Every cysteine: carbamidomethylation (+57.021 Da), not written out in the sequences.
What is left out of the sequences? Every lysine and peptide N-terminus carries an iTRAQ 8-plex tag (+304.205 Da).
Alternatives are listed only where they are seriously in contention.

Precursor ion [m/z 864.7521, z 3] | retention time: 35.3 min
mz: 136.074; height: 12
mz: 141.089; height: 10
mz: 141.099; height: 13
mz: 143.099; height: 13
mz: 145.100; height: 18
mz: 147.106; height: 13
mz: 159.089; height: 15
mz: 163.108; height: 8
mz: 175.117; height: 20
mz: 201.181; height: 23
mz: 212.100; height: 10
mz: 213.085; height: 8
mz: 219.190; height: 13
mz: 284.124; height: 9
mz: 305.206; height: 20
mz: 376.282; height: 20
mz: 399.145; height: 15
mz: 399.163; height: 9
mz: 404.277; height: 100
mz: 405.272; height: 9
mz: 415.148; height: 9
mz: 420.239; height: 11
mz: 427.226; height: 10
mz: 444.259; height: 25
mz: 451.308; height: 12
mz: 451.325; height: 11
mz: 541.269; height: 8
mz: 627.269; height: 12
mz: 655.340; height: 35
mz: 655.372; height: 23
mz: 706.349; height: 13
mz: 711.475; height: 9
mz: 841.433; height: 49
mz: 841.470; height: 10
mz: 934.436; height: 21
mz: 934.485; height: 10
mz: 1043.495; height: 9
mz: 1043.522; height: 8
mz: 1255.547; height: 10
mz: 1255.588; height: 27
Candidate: VPPLPADDLDPDSDWPNPATR (0.90)
Modifications: only the fixed ones
Molecular formula: C108[13C]7H174N29[15N]O38
Precursor mass error: -18.0 ppm
Share of listed intensity explained: 52%
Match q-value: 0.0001
Measured neutral mass: 2591.234 Da
Residues whose order the peaks leave open: P2-L4, P5-D10, P11-D12, S13-D14, P16-N17, P18-T20
Labelled peaks:
175.117  y1
444.259  y4
655.340  y6
841.433  y7
1043.495  y9
1255.588  y11
404.277  b1
711.475  b4
427.226  y4-NH3
541.269  y5-NH3
376.282  a1
284.124  int PAD
415.148  int DPDS
627.269  int PADDLD
159.089  W immonium

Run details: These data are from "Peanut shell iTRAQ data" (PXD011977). The sample comes from Arachis hypogaea. iTRAQ-labelled peptides pooled, fractionated by high-pH (pH 9.8) reversed-phase HPLC on a Prominence system, fractions analysed on a TripleTOF 5600. Conditions of this sample: run type: fraction series; material: shell; extract: high-pH reversed-phase peptide fraction; itraq channels: mixed treatment conditions. For digestion, trypsin was used. Instrument used: TripleTOF 5600.